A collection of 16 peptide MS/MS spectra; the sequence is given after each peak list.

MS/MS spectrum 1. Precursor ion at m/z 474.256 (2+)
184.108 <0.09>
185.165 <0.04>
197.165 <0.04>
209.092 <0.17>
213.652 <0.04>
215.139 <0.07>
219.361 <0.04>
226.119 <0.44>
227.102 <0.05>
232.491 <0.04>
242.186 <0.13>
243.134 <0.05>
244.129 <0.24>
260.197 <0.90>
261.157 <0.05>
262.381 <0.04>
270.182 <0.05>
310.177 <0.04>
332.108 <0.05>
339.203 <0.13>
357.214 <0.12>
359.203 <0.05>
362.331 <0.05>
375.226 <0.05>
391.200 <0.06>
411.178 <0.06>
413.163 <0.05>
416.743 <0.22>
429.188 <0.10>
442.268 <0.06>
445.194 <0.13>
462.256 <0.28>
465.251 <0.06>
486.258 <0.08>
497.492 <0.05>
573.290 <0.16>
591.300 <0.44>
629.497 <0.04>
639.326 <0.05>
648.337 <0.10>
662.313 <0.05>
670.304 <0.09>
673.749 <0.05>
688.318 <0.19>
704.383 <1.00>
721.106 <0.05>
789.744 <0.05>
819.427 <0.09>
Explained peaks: y6 (704.383); y2 (260.197); b2-18 (226.119); y5 (591.300); y4 (462.256); b2 (244.129); y7^2 (416.743); b6 (688.318); b5 (573.290); int. LESD (445.194); y2-18 (242.186); b3-18 (339.203); b3 (357.214); b6-18 (670.304); b4 (486.258); int. LE-28 (215.139); parent-18^2 (465.251); b2-17 (227.102); int. ESD (332.108); int. LE (243.134); y3 (375.226)
Best candidate: DKLESDLK - almost certain
Species: Saccharomyces cerevisiae

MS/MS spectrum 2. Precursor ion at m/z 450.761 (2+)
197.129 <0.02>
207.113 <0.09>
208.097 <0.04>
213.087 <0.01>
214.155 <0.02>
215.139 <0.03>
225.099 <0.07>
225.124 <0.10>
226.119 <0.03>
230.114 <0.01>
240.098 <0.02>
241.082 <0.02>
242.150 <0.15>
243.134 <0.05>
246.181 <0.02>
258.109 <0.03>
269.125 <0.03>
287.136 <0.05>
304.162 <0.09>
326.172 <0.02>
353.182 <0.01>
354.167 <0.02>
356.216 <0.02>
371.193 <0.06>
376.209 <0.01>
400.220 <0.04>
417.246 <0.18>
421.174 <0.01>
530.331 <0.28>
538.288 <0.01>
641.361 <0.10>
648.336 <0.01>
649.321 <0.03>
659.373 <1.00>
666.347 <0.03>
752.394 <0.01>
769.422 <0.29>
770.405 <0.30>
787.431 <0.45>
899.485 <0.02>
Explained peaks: y5 (659.373); y6 (787.431); y6-17 (770.405); y6-18 (769.422); y4 (530.331); y3 (417.246); b2 (242.150); y5-18 (641.361); b2-17 (225.124); y2 (304.162); b3 (371.193); int. EI (243.134); y2-17 (287.136); y3-17 (400.220); int. QE (258.109); int. EI-28 (215.139); b3-17 (354.167); int. EII (356.216); int. QE-18 (240.098); a2 (214.155); b3-18 (353.182); int. QE-28 (230.114)
Best candidate: IQEIIER - almost certain
Species: Saccharomyces cerevisiae

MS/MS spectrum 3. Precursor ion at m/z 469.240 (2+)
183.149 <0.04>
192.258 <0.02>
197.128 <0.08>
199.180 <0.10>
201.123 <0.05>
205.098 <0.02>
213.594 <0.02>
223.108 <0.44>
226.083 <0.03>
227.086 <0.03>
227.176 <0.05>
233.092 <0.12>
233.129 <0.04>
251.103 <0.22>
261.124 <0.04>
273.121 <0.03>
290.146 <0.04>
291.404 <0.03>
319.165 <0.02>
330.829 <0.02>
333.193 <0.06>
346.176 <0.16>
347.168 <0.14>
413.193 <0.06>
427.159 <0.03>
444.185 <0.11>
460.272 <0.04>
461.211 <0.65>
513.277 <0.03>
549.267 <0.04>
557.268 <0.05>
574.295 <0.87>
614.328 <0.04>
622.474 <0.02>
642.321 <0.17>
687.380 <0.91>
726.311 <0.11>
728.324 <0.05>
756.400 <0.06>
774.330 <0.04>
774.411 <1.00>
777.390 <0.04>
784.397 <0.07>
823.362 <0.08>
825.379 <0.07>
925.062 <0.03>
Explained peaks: y7 (774.411); y6 (687.380); y5 (574.295); y4 (461.211); a2 (223.108); b2 (251.103); b3-18 (346.176); y3 (347.168); b2-18 (233.092); y4-17 (444.185); int. LL-28 (199.180); y7-18 (756.400); y5-17 (557.268); int. SL (201.123); int. LL (227.176); y2 (290.146); y2-17 (273.121)
Best candidate: YSLLNGDR - almost certain
Species: Saccharomyces cerevisiae

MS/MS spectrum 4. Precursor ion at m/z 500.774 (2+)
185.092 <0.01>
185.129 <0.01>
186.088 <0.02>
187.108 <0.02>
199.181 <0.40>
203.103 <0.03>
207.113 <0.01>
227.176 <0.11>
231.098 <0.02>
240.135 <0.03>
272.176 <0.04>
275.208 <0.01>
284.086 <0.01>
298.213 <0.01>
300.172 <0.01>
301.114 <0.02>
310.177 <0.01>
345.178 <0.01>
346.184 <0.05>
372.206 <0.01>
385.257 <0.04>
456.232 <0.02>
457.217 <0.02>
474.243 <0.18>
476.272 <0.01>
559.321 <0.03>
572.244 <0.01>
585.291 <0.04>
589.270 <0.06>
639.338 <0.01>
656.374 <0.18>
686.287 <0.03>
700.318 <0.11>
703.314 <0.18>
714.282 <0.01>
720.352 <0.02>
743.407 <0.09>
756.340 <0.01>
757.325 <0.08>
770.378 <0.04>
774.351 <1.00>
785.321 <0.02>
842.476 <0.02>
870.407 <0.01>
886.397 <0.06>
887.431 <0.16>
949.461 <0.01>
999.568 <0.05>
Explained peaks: y6 (656.374); y7 (743.407); y2 (272.176); y3 (385.257); y5 (559.321); b3-18 (240.135); y8 (842.476); y7^2 (372.206); b4 (345.178)
Best candidate: ASVSPSSLPR - highly likely
Species: Saccharomyces cerevisiae

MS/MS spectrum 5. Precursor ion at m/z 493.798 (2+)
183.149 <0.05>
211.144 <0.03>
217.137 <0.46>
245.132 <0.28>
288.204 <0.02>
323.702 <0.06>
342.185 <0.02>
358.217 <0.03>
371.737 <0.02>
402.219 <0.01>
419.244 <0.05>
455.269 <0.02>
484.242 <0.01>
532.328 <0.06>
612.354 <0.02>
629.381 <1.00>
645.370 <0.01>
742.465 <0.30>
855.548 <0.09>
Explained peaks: y5 (629.381); a2 (217.137); y6 (742.465); b2 (245.132); y7 (855.548); y4 (532.328); y3 (419.244); int. LP-28 (183.149); int. LP (211.144); b3 (358.217); y5-17 (612.354); y6^2 (371.737); b4 (455.269); int. PIM (342.185); y2 (288.204); y3-17 (402.219)
Best candidate: MLLPIMLR - almost certain
Species: Saccharomyces cerevisiae

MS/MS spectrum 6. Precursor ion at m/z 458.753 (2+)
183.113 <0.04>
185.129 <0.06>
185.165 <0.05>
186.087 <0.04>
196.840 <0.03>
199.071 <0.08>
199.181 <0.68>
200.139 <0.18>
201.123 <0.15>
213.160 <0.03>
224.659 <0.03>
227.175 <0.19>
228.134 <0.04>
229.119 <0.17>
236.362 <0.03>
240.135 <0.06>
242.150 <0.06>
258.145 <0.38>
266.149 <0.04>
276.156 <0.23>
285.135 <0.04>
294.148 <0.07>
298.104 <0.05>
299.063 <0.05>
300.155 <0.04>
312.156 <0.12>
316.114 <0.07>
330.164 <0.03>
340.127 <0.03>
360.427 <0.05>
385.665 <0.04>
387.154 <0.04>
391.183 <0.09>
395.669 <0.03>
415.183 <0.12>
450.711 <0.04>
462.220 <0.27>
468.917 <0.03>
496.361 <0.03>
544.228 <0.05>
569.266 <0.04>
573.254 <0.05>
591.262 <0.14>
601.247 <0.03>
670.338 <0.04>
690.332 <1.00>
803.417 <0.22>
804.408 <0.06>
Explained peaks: y6 (690.332); a2 (199.181); y2-18 (258.145); y4 (462.220); y2 (276.156); y7 (803.417); b2 (227.175); int. VE (229.119); int. VE-28 (201.123); y5 (591.262); int. VEAD (415.183); y3 (391.183); int. EAD (316.114); y7 13C (804.408); int. EAD-18 (298.104); y5-18 (573.254); int. IV-28 (185.165); int. VEA (300.155); int. IV (213.160)
Best candidate: IIVEADEK - almost certain
Species: Saccharomyces cerevisiae

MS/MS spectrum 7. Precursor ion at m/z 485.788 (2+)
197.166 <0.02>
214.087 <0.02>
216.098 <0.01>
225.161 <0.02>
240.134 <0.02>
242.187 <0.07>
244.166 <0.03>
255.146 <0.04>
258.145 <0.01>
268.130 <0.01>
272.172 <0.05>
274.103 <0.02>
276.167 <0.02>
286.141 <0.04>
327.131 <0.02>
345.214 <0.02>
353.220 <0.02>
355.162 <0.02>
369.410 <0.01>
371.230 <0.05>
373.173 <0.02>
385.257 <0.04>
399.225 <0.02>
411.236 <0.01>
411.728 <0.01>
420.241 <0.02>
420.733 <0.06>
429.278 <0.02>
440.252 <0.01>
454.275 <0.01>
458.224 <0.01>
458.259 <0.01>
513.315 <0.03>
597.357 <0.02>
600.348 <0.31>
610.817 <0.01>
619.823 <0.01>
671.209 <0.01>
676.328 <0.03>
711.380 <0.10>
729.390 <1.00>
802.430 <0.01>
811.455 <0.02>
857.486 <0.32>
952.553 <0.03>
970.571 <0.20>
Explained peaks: y6 (729.390); y7 (857.486); y5 (600.348); parent (970.571); y6-18 (711.380); b2 (242.187); y7-17^2 (420.733); b3 (371.230); y2 (272.172); y2-17 (255.146); y3 (385.257); y4 (513.315); int. KE-18 (240.134); b3-18 (353.220); y7-18^2 (420.241); b2-17 (225.161); int. KE (258.145); b4 (458.259); b4-18 (440.252); int. ESQL (458.224); int. SQ (216.098)
Best candidate: LKESQLPR - almost certain
Species: Saccharomyces cerevisiae

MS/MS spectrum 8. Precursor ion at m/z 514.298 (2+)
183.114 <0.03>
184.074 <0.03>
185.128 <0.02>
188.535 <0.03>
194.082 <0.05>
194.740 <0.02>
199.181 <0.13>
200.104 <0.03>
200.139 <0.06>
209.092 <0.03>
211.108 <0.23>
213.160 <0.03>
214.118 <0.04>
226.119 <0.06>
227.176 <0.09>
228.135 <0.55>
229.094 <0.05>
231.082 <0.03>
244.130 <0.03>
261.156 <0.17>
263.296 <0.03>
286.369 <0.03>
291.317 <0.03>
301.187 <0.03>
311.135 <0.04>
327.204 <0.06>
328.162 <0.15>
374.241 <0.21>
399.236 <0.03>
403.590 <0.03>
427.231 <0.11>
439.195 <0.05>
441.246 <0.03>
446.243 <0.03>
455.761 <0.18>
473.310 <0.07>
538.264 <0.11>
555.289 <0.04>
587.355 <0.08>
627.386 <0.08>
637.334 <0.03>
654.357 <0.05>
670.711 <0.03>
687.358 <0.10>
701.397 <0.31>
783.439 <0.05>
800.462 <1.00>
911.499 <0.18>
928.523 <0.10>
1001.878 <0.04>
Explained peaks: y7 (800.462); b2 (228.135); y6 (701.397); b2-17 (211.108); y3 (374.241); y8-17 (911.499); y2 (261.156); int. VNN (328.162); b5-17 (538.264); int. VNNV (427.231); y8 (928.523); y5 (587.355); y4 (473.310); a2 (200.139); b3 (327.204); y7-17 (783.439); b6 (654.357); int. NN (229.094); b5 (555.289); int. VN (214.118); y2-17 (244.130); b6-17 (637.334); b4 (441.246); int. VL (213.160)
Best candidate: VQVNNVLNK - almost certain
Species: Saccharomyces cerevisiae

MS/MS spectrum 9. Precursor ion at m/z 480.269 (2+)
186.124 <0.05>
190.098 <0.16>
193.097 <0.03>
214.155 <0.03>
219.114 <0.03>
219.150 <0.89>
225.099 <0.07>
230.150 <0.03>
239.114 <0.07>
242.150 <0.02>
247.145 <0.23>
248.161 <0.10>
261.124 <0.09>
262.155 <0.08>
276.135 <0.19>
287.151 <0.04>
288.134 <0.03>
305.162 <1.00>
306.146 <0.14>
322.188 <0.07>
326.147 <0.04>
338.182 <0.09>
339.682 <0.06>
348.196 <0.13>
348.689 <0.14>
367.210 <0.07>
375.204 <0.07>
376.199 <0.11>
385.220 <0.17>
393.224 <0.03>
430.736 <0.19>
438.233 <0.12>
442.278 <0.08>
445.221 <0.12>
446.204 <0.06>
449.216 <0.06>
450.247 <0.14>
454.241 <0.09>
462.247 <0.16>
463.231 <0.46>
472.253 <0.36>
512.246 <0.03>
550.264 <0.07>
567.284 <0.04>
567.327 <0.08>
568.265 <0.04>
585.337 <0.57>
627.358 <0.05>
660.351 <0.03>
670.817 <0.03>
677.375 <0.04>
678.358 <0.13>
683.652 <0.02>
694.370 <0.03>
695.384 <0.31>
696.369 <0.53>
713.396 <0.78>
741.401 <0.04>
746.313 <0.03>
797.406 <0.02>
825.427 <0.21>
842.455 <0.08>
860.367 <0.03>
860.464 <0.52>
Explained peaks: a2 (219.150); y6 (713.396); y5 (585.337); y6-17 (696.369); y7 (860.464); y4 (472.253); y6-18 (695.384); b2 (247.145); int. FQ (276.135); y7^2 (430.736); y3 (385.220); y6-17^2 (348.689); y6-18^2 (348.196); y2 (248.161); y4-18 (454.241); int. LSH (338.182); y7-18 (842.455); y5-18 (567.327); int. SH (225.099); int. HT (239.114); y3-18 (367.210); b3 (375.204); int. SHT (326.147); y2-18 (230.150); int. QL-28 (214.155); b6-18 (694.370); int. QL (242.150)
Best candidate: VFQLSHTK - almost certain
Species: Saccharomyces cerevisiae

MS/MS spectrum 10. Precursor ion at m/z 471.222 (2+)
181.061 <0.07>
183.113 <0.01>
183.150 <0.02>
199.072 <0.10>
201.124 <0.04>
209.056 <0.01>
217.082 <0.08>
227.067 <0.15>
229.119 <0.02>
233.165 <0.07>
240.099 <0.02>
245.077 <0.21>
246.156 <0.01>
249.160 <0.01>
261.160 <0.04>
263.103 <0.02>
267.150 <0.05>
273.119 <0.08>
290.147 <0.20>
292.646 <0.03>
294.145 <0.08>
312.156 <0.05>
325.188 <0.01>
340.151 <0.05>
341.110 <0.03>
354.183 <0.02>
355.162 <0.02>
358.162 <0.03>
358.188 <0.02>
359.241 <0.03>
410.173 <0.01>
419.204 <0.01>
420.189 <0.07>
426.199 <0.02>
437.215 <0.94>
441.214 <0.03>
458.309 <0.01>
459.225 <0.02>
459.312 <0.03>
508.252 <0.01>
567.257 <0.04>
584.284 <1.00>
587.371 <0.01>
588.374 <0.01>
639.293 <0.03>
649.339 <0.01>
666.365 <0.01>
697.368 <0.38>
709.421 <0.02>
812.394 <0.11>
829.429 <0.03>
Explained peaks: y4 (584.284); y3 (437.215); y5 (697.368); b2 (245.077); y2 (290.147); b2-18 (227.067); y6 (812.394); y2-17 (273.119); a2 (217.082); int. LF-28 (233.165); y3-17 (420.189); b3-18 (340.151); int. DL-28 (201.124); y4-17 (567.257); int. LF (261.160); y4^2 (292.646); b3 (358.162); int. FD (263.103); int. DL (229.119); int. FFD (410.173); y3-18 (419.204)
Best candidate: EDLFFDR - almost certain
Species: Saccharomyces cerevisiae

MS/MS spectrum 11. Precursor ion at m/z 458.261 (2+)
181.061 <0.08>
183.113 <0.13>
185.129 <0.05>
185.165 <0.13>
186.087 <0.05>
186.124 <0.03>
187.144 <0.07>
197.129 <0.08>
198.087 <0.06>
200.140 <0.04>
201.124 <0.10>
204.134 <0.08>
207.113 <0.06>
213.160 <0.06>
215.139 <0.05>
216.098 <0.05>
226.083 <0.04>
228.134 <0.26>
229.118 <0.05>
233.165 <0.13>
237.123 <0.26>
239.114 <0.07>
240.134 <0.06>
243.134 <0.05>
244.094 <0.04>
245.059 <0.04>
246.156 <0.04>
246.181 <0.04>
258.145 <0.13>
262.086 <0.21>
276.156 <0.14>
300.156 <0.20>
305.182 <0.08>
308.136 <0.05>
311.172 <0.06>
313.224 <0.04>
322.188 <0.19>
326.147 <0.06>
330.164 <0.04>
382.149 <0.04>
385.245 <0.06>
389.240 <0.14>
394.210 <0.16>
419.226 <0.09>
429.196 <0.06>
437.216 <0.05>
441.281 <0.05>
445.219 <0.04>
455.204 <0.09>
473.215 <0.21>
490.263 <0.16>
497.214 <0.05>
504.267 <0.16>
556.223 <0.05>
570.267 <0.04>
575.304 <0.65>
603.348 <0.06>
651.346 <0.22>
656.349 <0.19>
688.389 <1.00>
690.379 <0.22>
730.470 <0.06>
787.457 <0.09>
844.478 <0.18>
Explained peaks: y6 (688.389); y5 (575.304); b3 (228.134); int. LAD (300.156); y8 (844.478); y4 (504.267); y3 (389.240); y2 (276.156); y2-18 (258.145); y7 (787.457); int. ADLE (429.196); a3 (200.140)
Best candidate: AGVLADLEK - almost certain
Species: Saccharomyces cerevisiae

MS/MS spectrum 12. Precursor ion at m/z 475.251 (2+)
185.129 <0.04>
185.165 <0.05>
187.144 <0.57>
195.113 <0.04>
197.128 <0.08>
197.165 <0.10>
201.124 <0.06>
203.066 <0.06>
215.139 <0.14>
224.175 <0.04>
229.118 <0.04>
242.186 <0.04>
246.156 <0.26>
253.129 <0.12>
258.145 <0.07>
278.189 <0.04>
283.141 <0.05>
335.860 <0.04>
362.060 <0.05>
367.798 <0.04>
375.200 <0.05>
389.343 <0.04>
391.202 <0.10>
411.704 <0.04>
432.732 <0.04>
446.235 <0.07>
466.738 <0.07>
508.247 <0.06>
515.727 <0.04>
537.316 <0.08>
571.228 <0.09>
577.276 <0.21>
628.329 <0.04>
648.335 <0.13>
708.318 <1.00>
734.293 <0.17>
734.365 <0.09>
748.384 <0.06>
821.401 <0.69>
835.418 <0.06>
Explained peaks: y6 (708.318); y7 (821.401); y2 (246.156); y5 (577.276); parent-17^2 (466.738); y4 (446.235); y3 (375.200); b2 (242.186); b2-18 (224.175)
Best candidate: KLMMAEAR - almost certain
Species: Saccharomyces cerevisiae

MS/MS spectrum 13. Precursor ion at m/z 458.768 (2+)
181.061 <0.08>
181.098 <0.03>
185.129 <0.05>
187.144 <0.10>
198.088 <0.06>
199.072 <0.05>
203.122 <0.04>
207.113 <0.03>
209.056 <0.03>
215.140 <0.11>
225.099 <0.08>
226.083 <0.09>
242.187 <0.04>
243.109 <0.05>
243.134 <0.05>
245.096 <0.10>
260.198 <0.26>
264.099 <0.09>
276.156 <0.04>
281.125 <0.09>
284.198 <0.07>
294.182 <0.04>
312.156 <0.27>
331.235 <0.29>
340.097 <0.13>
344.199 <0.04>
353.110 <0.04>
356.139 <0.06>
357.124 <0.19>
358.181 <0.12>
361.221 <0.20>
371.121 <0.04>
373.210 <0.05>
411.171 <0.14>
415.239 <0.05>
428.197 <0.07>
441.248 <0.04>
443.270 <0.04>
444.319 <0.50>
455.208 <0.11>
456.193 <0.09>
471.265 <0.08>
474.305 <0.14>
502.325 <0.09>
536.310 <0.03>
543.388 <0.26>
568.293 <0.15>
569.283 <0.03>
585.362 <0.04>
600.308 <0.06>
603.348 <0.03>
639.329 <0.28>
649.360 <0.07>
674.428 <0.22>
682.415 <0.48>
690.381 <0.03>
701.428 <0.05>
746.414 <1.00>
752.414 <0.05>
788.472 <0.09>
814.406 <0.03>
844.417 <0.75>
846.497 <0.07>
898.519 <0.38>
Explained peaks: y4 (444.319); y3 (331.235); b6-18 (639.329); y2 (260.198); y5 (543.388); y6 (674.428); b3-17 (357.124); b5-18 (568.293); b4-18 (455.208); b2-17 (226.083); b4-17 (456.193); y7 (788.472); b2-18 (225.099); int. VLA (284.198); b3-18 (356.139); b2 (243.109); b7-18 (752.414); int. MVLA (415.239); int. MVL (344.199); y2-18 (242.187)
Best candidate: QNMVLALK - almost certain
Species: Saccharomyces cerevisiae

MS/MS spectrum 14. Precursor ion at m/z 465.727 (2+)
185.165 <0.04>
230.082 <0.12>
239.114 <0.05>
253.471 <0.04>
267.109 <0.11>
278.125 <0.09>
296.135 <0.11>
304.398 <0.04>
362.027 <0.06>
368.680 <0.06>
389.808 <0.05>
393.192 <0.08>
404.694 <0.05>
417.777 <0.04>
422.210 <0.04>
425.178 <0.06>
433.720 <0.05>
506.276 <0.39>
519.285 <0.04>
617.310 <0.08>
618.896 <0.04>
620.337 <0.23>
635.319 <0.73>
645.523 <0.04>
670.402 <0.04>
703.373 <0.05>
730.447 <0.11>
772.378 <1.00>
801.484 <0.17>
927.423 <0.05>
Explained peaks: y6 (772.378); y5 (635.319); y4 (506.276); b3 (296.135); int. HE (267.109); b3-18 (278.125); y3 (393.192); y5-18 (617.310); b4 (425.178); int. HE-28 (239.114); y7^2 (422.210)
Best candidate: SAHELSMR - almost certain
Species: Saccharomyces cerevisiae

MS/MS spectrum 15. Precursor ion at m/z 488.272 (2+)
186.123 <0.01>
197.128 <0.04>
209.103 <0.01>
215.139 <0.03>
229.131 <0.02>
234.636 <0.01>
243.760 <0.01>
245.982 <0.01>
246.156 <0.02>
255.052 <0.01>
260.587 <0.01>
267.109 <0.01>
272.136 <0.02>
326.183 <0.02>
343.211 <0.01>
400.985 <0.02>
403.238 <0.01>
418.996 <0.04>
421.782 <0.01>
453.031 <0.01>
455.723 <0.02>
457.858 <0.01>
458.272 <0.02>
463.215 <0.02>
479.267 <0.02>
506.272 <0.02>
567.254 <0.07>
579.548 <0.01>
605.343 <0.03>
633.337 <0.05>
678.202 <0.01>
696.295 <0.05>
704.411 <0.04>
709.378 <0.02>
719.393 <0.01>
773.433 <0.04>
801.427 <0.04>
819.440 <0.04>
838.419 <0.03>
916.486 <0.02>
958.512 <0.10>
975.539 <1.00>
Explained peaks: parent (975.539); b5 (633.337); b7 (801.427); y6 (704.411); y7 (819.440); a7 (773.433); y5 (605.343); y3-17 (326.183); y4 (506.272); b2 (272.136); parent-18^2 (479.267); y2-17 (229.131); y2 (246.156); y3 (343.211)
Best candidate: RDVVYPAR - almost certain
Species: Saccharomyces cerevisiae

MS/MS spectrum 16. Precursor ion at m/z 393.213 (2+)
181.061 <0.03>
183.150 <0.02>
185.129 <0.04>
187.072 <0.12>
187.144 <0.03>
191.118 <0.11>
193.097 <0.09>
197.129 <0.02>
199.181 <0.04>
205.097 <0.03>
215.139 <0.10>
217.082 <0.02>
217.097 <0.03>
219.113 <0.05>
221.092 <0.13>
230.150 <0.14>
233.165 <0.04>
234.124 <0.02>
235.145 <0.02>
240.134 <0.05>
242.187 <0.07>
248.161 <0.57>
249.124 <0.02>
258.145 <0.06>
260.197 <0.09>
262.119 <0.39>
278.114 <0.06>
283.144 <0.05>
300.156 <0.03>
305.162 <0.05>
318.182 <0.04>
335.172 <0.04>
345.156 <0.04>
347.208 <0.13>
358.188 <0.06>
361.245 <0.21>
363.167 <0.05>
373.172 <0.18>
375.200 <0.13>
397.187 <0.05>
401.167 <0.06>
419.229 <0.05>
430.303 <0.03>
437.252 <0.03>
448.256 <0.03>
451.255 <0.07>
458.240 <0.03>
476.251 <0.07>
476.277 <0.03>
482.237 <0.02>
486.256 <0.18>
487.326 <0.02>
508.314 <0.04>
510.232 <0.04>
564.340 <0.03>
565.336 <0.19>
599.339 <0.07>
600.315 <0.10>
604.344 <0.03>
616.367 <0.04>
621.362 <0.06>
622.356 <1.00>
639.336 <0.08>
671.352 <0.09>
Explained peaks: y6 (622.356); y2 (248.161); int. GGF (262.119); y3 (361.245); y5 (565.336); y2-18 (230.150); int. GGFI (375.200); b2 (221.092); int. IT (215.139); a2 (193.097); b3 (278.114); int. GFIT (419.229); y4 (508.314); int. GFI (318.182); int. IT-28 (187.144); int. GF (205.097); y6-18 (604.344); int. IT-18 (197.129)
Best candidate: YGGFITK - almost certain
Species: Saccharomyces cerevisiae

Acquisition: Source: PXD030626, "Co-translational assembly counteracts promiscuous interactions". organism=Saccharomyces cerevisiae. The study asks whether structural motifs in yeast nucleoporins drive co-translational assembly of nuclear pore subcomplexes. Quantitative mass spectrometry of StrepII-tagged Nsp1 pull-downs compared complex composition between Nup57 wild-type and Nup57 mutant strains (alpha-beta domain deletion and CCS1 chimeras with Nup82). Strep-Tactin affinity pull-down eluates reduced (TCEP), alkylated (IAA), S-trap tryptic digestion, OASIS desalting; nano-LC C18 (50 cm) 90 min gradient, data-dependent HCD on Orbitrap Fusion Lumos. The protease used was trypsin. The data come from Orbitrap Fusion Lumos. Charge deconvolution was applied to those fragments whose charge was readable.